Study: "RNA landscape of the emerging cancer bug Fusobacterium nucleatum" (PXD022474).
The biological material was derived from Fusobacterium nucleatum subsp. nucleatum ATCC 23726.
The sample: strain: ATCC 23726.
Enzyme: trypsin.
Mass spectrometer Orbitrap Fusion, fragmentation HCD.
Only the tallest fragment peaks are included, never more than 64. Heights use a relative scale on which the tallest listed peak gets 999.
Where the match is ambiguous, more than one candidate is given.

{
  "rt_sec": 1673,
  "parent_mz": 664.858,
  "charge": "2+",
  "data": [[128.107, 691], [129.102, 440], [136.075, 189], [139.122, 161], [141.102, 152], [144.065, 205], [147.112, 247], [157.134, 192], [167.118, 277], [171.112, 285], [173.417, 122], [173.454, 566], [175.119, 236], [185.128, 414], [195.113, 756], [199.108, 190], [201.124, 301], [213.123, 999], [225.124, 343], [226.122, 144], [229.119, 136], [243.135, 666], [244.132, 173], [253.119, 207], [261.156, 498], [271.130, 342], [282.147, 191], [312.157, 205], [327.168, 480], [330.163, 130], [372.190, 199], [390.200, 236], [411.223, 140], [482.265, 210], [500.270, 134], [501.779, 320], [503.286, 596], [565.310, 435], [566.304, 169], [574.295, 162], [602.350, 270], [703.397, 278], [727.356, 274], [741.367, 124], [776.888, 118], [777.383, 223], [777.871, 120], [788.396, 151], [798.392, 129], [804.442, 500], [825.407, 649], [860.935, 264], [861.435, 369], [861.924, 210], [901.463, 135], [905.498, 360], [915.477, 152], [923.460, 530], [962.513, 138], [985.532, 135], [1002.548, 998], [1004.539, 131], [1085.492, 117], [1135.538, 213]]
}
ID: (ac)-LGNPTTTVLENK [85%]
Molecular formula: C57H97N15O21
Backbone bonds with an ion: 10 of 11
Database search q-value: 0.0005
Protein match: L-methionine gamma-lyase (FN1419, Q8RDT4)
Species: Fusobacterium nucleatum
Stretches of unproven order: L1-G2
Matched peaks: 147.112 [y1+], 261.156 [y2+], 390.200 [y3+], 503.286 [y4+], 602.350 [y5+], 703.397 [y6+], 804.442 [y7+], 905.498 [y8+], 1002.548 [y9+], 501.779 [y9++], 213.123 [b2+], 327.168 [b3+], 727.356 [b7+], 129.102 [y1-H2O+], 244.132 [y2-NH3+], 372.190 [y3-H2O+], 985.532 [y9-NH3+], 195.113 [b2-H2O+], 128.107 [a1+], 185.128 [a2+], 171.112 [int(PT-CO)], 199.108 [int(PT)], 201.124 [int(TV)], 225.124 [int(LE-H2O)], 243.135 [int(LE)], 500.270 [int(PTTTV)]